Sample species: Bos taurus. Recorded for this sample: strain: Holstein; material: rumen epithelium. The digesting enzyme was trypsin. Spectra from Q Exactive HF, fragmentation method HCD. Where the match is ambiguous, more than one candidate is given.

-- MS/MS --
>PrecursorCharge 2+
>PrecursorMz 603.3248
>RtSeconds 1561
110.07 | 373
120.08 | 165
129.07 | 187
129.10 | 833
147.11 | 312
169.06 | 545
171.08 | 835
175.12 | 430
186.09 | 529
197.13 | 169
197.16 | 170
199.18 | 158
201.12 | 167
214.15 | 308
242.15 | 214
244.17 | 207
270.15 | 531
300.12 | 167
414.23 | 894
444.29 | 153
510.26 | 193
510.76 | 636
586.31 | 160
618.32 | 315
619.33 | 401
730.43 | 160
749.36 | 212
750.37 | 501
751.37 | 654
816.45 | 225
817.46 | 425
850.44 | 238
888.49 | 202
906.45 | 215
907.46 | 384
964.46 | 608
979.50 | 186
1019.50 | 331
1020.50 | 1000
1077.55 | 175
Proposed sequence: KISMVEELEK
Assignment confidence: 90%
Chemical formula: C52H92N12O18S
Explained intensity: 13%
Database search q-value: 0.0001
Precursor neutral mass: 1204.635 Da
Order not fixed by the main ion series: S3-E9
Peak annotations:
129.10 y1-H2O
147.11 y1
964.46 y8
1077.55 y9